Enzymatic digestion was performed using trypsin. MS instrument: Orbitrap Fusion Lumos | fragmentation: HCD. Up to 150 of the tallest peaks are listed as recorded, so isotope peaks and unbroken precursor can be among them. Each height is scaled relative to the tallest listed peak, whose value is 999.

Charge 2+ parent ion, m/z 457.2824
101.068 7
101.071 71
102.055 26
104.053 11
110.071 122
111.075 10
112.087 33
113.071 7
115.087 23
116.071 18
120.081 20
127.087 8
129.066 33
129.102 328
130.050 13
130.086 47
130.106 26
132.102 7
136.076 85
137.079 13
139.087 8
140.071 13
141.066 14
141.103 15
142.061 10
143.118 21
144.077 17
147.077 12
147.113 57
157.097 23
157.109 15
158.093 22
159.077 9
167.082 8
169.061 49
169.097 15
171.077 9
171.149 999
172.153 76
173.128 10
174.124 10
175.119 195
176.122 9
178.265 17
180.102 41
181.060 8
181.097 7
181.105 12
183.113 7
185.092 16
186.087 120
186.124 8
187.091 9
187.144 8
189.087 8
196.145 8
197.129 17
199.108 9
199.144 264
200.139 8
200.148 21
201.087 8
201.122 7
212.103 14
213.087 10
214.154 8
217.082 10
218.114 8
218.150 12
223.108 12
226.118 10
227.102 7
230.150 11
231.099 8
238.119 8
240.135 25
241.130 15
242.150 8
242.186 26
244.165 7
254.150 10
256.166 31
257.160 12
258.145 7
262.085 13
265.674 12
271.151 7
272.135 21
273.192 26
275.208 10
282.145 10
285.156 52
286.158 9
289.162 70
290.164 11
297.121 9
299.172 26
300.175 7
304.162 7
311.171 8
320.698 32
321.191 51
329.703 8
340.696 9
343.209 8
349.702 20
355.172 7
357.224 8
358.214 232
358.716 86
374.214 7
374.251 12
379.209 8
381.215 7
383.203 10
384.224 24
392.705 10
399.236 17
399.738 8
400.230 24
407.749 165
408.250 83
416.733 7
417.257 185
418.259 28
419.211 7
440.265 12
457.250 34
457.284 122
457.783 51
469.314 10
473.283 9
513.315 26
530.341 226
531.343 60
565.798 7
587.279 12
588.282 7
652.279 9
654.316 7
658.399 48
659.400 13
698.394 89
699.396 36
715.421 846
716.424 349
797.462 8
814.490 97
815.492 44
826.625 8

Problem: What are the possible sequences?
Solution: VVGQIKNR
Confidence: very high

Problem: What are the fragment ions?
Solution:
| m/z | ion |
|---|---|
| 101.071 | Q immonium |
| 112.087 | R-NH3 immonium |
| 129.102 | VG-CO internal |
| 130.106 | VG-CO internal isotope |
| 157.097 | VG internal |
| 157.109 | y1-H2O |
| 158.093 | y1-NH3 |
| 171.149 | a2 |
| 172.153 | a2 isotope |
| 175.119 | y1 |
| 176.122 | y1 isotope |
| 186.087 | GQ internal |
| 187.091 | GQ internal isotope |
| 199.144 | b2 |
| 200.148 | b2 isotope |
| 214.154 | QI-CO internal |
| 242.150 | QI internal |
| 242.186 | IK internal |
| 256.166 | b3 |
| 257.160 | y4-NH3++ |
| 265.674 | y4++ |
| 271.151 | y2-H2O |
| 272.135 | y2-NH3 |
| 285.156 | VGQ internal |
| 286.158 | VGQ internal isotope |
| 289.162 | y2 |
| 290.164 | y2 isotope |
| 299.172 | GQI internal |
| 300.175 | GQI internal isotope |
| 321.191 | y5-NH3++ |
| 329.703 | y5++ |
| 349.702 | y6-NH3++ |
| 358.214 | y6++ |
| 358.716 | y6++ isotope |
| 384.224 | b4 |
| 399.236 | y7-NH3++ |
| 399.738 | y7-NH3++ isotope |
| 400.230 | y3-NH3 |
| 407.749 | y7++ |
| 408.250 | y7++ isotope |
| 417.257 | y3 |
| 418.259 | y3 isotope |
| 457.284 | parent++ |
| 457.783 | parent++ isotope |
| 513.315 | y4-NH3 |
| 530.341 | y4 |
| 531.343 | y4 isotope |
| 658.399 | y5 |
| 659.400 | y5 isotope |
| 698.394 | y6-NH3 |
| 699.396 | y6-NH3 isotope |
| 715.421 | y6 |
| 716.424 | y6 isotope |
| 797.462 | y7-NH3 |
| 814.490 | y7 |
| 815.492 | y7 isotope |

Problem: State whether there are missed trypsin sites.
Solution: Missed after K6; count 1.

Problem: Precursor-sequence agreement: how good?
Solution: The expected m/z is 457.2825, making the error -0.3 ppm.